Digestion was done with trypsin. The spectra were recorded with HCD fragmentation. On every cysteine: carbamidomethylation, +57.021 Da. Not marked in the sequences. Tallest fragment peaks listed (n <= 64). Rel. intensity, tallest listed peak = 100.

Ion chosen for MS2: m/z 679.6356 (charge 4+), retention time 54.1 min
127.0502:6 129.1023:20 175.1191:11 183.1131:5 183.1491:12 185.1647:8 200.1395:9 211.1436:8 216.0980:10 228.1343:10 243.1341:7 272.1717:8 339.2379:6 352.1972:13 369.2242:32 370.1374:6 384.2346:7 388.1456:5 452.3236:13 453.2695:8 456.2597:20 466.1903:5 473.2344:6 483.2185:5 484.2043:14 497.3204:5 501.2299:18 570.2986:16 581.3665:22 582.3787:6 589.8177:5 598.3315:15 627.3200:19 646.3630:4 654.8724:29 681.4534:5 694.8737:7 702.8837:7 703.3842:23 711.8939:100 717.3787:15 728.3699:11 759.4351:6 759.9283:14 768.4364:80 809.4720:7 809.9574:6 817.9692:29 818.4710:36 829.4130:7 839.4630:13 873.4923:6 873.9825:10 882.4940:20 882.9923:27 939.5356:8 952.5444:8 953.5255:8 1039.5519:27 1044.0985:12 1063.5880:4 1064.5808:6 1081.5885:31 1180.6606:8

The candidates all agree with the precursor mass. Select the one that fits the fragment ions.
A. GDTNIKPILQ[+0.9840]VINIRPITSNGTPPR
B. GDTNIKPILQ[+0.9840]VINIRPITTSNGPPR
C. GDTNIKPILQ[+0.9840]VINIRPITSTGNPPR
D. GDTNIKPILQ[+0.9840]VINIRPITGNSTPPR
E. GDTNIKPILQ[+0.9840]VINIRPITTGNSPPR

Answer: E, GDTNIKPILQ[+0.9840]VINIRPITTGNSPPR.

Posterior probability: 99%
Peak annotations: 175.1191 -> y(1), 183.1491 -> internal PI-CO, 200.1395 -> internal NI-CO, 211.1436 -> internal PI, 216.0980 -> internal TN, 228.1343 -> internal NI, 243.1341 -> internal LQ[+0.9840], 272.1717 -> y(2), 339.2379 -> internal IKP, 352.1972 -> y(3)-NH3, 369.2242 -> y(3), 370.1374 -> b(4)-H2O, 384.2346 -> internal NIR, 388.1456 -> b(4), 452.3236 -> internal IKPI, 453.2695 -> internal PILQ[+0.9840], 456.2597 -> y(4), 473.2344 -> a(5), 483.2185 -> b(5)-H2O, 484.2043 -> b(5)-NH3, 497.3204 -> internal INIR, 501.2299 -> b(5), 570.2986 -> y(5), 589.8177 -> y(11)-NH3++, 598.3315 -> y(11)++, 627.3200 -> y(6), 646.3630 -> y(12)-NH3++, 654.8724 -> y(12)++, 702.8837 -> y(13)-H2O++, 703.3842 -> y(13)-NH3++, 711.8939 -> y(13)++, 728.3699 -> y(7), 759.4351 -> y(14)-H2O++, 759.9283 -> y(14)-NH3++, 768.4364 -> y(14)++, 817.9692 -> y(15)++, 818.4710 -> y(15)++ isotope, 829.4130 -> y(8), 839.4630 -> b(8), 873.4923 -> y(16)-H2O++, 873.9825 -> y(16)-NH3++, 882.4940 -> y(16)++, 882.9923 -> y(16)++ isotope, 952.5444 -> b(9), 1039.5519 -> y(10), 1044.0985 -> y(19)++, 1081.5885 -> b(10), 1180.6606 -> b(11)